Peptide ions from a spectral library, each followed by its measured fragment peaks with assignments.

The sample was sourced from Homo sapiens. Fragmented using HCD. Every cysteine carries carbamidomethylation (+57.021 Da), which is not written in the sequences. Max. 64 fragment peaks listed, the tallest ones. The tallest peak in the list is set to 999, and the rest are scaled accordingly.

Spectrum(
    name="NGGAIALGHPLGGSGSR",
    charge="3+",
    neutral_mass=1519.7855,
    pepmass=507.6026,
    moz=[110.072, 127.050, 129.102, 136.076, 143.118, 144.077, 147.113, 157.134, 167.093, 172.072, 175.119, 178.061, 183.149, 185.129, 185.165, 186.087, 195.088, 199.144, 202.082, 212.067, 213.160, 222.072, 227.139, 229.093, 242.150, 244.164, 254.150, 255.109, 272.161, 277.166, 283.103, 300.131, 301.187, 308.171, 309.156, 315.166, 351.213, 365.695, 367.233, 372.226, 379.210, 425.221, 434.224, 462.736, 464.298, 492.292, 519.279, 520.249, 530.297, 554.797, 611.340, 629.361, 633.333, 712.372, 713.361, 730.384, 742.443, 827.460, 828.461, 843.498, 867.452, 924.467, 1037.549, 1108.584],
    abundance=[320, 49, 73, 111, 379, 102, 39, 77, 147, 270, 54, 40, 54, 81, 117, 43, 139, 48, 34, 58, 32, 38, 45, 273, 33, 51, 81, 32, 36, 37, 37, 113, 295, 66, 35, 46, 130, 97, 43, 51, 112, 55, 88, 49, 43, 37, 83, 154, 59, 175, 63, 48, 66, 35, 40, 999, 55, 44, 55, 50, 66, 166, 46, 47],
    ion=["immonium H", "", "", "", "", "a2", "", "AI-CO internal", "GH-CO internal", "b2", "y1", "", "", "AI internal", "", "GGA internal", "GH internal", "", "GGS internal", "b3-NH3", "", "", "", "b3", "GAI internal", "", "", "", "", "", "b4-NH3", "b4", "", "LGH internal", "", "LGGS internal", "", "y8++", "", "", "ALGH internal", "y9-H2O++", "y9++", "y10++", "", "", "y11++", "y6", "", "y12++", "y13++", "", "y7", "y8-H2O", "y8-NH3", "y8", "", "", "", "", "y9", "y10", "y11", "y12"]
)
Certainty: firm, 99%

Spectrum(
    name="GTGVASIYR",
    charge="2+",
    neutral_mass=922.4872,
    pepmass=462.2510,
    moz=[113.071, 129.102, 131.082, 134.044, 141.066, 157.097, 159.077, 167.055, 175.119, 187.090, 196.009, 198.087, 208.109, 216.098, 223.064, 225.135, 228.134, 232.140, 236.103, 245.078, 269.161, 270.143, 279.144, 287.138, 287.171, 294.659, 296.167, 297.156, 305.171, 307.140, 309.094, 315.166, 321.154, 337.089, 338.182, 340.198, 341.017, 347.167, 358.209, 359.028, 368.193, 383.217, 386.204, 412.256, 412.758, 413.712, 422.721, 429.089, 431.233, 433.739, 445.120, 450.174, 451.267, 451.877, 453.245, 455.227, 475.226, 538.299, 588.310, 591.324, 609.335, 708.404, 765.425],
    abundance=[43, 127, 112, 15, 40, 41, 158, 23, 42, 14, 16, 139, 43, 45, 17, 16, 19, 35, 22, 22, 122, 15, 15, 16, 235, 30, 15, 29, 29, 49, 293, 108, 14, 126, 87, 28, 29, 41, 54, 295, 44, 15, 24, 30, 31, 31, 28, 325, 89, 14, 127, 13, 100, 16, 244, 16, 109, 464, 331, 20, 999, 88, 500],
    ion=["", "GV-CO internal", "a2", "", "b2-H2O", "GV internal", "b2", "", "y1", "", "", "b3-H2O", "", "b3", "", "", "GVA internal", "", "", "", "", "", "", "", "a4", "", "y5-H2O++", "b4-H2O", "y5++", "", "", "b4", "y2-NH3", "", "y2", "", "", "", "a5", "", "b5-H2O", "y7++", "b5", "", "", "", "", "", "", "y8++", "", "", "y3", "", "parent-H2O++", "b6-H2O", "", "y4", "", "y5-H2O", "y5", "y6", "y7"]
)
Certainty: firm, 99%

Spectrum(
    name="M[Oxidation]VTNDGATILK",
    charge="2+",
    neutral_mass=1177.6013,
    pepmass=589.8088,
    moz=[110.072, 110.097, 127.087, 129.102, 130.032, 130.087, 143.118, 147.113, 148.042, 155.118, 173.092, 175.119, 183.113, 197.128, 215.139, 219.116, 222.237, 243.134, 247.111, 260.197, 284.160, 286.176, 308.161, 325.187, 326.171, 327.129, 343.197, 348.159, 373.280, 379.039, 379.199, 397.049, 397.208, 413.029, 440.214, 441.173, 474.329, 481.056, 515.282, 521.281, 525.193, 542.221, 543.212, 554.259, 558.310, 573.045, 579.281, 586.318, 602.387, 638.283, 650.320, 655.303, 656.293, 699.404, 717.418, 763.403, 831.458, 871.486, 914.492, 915.480, 932.504, 935.490, 1031.571, 1041.559],
    abundance=[71, 71, 81, 182, 58, 104, 36, 239, 49, 410, 55, 42, 80, 68, 276, 999, 40, 56, 243, 163, 51, 51, 79, 35, 84, 50, 34, 59, 71, 523, 55, 73, 92, 49, 41, 51, 109, 38, 125, 40, 57, 68, 35, 46, 35, 107, 198, 81, 142, 44, 105, 62, 41, 46, 106, 55, 134, 60, 44, 41, 399, 35, 38, 93],
    ion=["", "", "", "y1-H2O", "", "y1-NH3", "", "y1", "", "", "AT internal", "", "b2-CH4SO", "TI-H2O internal", "TI internal", "a2", "", "", "b2", "y2", "b3-CH4SO", "ATI internal", "", "", "", "", "GATI internal", "b3", "y3", "", "", "", "", "", "", "", "y4", "", "", "", "", "", "", "", "", "", "", "", "y6", "", "", "", "", "y7-H2O", "y7", "", "y8", "", "y9-H2O", "y9-NH3", "y9", "", "y10", ""]
)
Certainty: firm, 99%

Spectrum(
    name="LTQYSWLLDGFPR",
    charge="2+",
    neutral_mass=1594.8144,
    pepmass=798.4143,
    moz=[110.072, 120.081, 129.103, 136.076, 159.092, 165.055, 175.119, 182.081, 185.165, 187.107, 187.144, 197.128, 201.123, 213.159, 215.139, 228.134, 230.114, 264.133, 272.172, 296.124, 325.187, 328.186, 329.149, 476.261, 496.277, 542.298, 591.289, 682.336, 682.849, 704.374, 705.366, 750.415, 750.893, 806.449, 807.453, 814.417, 814.924, 817.456, 870.965, 871.467, 893.463, 903.498, 922.463, 925.543, 938.491, 939.496, 972.496, 1001.478, 1003.541, 1004.529, 1051.588, 1052.592, 1053.583, 1090.567, 1165.609, 1166.624, 1167.628, 1253.624, 1266.690, 1283.608, 1363.718, 1364.668, 1380.724, 1381.707],
    abundance=[217, 458, 136, 753, 214, 88, 306, 86, 380, 90, 130, 242, 107, 279, 114, 101, 234, 208, 364, 95, 275, 701, 180, 636, 85, 86, 292, 241, 116, 479, 89, 133, 102, 403, 794, 258, 315, 570, 132, 257, 104, 211, 197, 95, 422, 931, 87, 91, 668, 125, 91, 125, 289, 999, 112, 352, 773, 612, 123, 100, 100, 112, 135, 476],
    ion=["", "immonium F", "", "immonium Y", "immonium W", "", "y1", "", "", "", "a2", "b2-H2O", "", "", "b2", "", "TQ internal", "", "y2", "", "b3-H2O", "", "", "y4", "", "", "y5", "y11-H2O++", "", "y6", "", "", "", "", "", "", "", "y7", "", "", "", "", "", "", "", "", "", "", "y8", "", "", "", "", "y9", "", "", "", "y10", "", "", "", "y11-NH3", "", ""]
)
Certainty: firm, 99%

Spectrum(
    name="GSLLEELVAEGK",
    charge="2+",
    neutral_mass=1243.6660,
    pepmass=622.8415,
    moz=[110.072, 120.081, 129.103, 147.113, 169.098, 191.118, 199.181, 204.135, 215.140, 227.177, 240.135, 243.135, 258.145, 284.009, 301.189, 315.168, 333.178, 343.234, 356.216, 369.175, 371.229, 372.177, 387.188, 403.030, 403.074, 404.214, 464.957, 472.277, 482.263, 494.274, 500.271, 503.284, 508.812, 509.272, 509.775, 550.813, 556.278, 586.204, 586.711, 613.838, 616.370, 616.655, 616.989, 629.314, 724.388, 727.392, 741.453, 742.406, 745.408, 768.431, 788.430, 797.392, 813.464, 823.453, 841.473, 850.352, 851.360, 856.445, 874.286, 874.454, 987.539, 1100.624, 1202.794, 1256.664],
    abundance=[30, 94, 65, 42, 32, 30, 41, 230, 22, 28, 448, 35, 349, 21, 217, 23, 150, 106, 20, 26, 184, 20, 26, 33, 29, 326, 19, 26, 36, 79, 40, 217, 73, 26, 35, 94, 20, 57, 85, 164, 175, 20, 30, 28, 41, 25, 23, 41, 512, 35, 27, 24, 22, 23, 42, 22, 23, 41, 33, 999, 455, 32, 24, 22],
    ion=["", "", "y1-H2O", "y1", "", "", "LL-CO internal", "y2", "LE-CO internal", "LL internal", "b3-H2O", "LE internal", "b3", "", "", "y3-H2O", "y3", "a4", "LLE internal", "", "b4", "LEE internal", "y4-NH3", "", "", "y4", "", "a5", "b5-H2O", "y9++", "b5", "y5", "", "", "", "y10++", "", "", "", "parent-H2O++", "y6", "", "", "b6", "b7-H2O", "y7-H2O", "", "b7", "y7", "", "", "", "", "b8-H2O", "b8", "", "", "y8-H2O", "", "y8", "y9", "y10", "", ""]
)
Certainty: firm, 99%

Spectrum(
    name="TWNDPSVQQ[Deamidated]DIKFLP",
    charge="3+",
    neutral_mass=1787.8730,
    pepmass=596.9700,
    moz=[129.066, 129.102, 130.065, 132.081, 136.075, 154.731, 159.092, 167.055, 170.059, 175.118, 185.092, 187.087, 260.139, 260.538, 266.149, 271.138, 284.101, 285.008, 287.007, 288.134, 299.060, 301.059, 316.024, 327.130, 339.864, 354.068, 355.069, 356.070, 357.067, 359.023, 359.066, 377.214, 478.193, 486.758, 505.310, 517.196, 544.806, 551.935, 574.644, 588.321, 618.390, 627.843, 636.848, 655.300, 694.363, 707.466, 733.418, 742.870, 751.381, 844.440, 861.484, 972.510, 989.538, 1088.604, 1175.625, 1272.687, 1309.054],
    abundance=[96, 22, 28, 85, 13, 12, 25, 12, 11, 18, 20, 115, 389, 16, 26, 14, 22, 32, 28, 292, 16, 14, 14, 17, 16, 13, 75, 81, 137, 17, 66, 82, 21, 28, 70, 22, 59, 17, 24, 60, 97, 32, 999, 23, 91, 29, 71, 70, 226, 20, 114, 31, 202, 62, 64, 61, 23],
    ion=["", "", "", "", "", "", "immonium W", "", "", "", "PS internal", "", "a2", "", "", "", "", "", "", "b2", "", "", "", "NDP internal", "", "", "", "", "", "", "", "", "", "y8-NH3++", "", "", "y9++", "", "", "y10++", "", "y11-H2O++", "y11++", "", "y12++", "", "", "y13-NH3++", "y13++", "y7-NH3", "y7", "y8-NH3", "y8", "y9", "y10", "y11", ""]
)
Certainty: good, 85%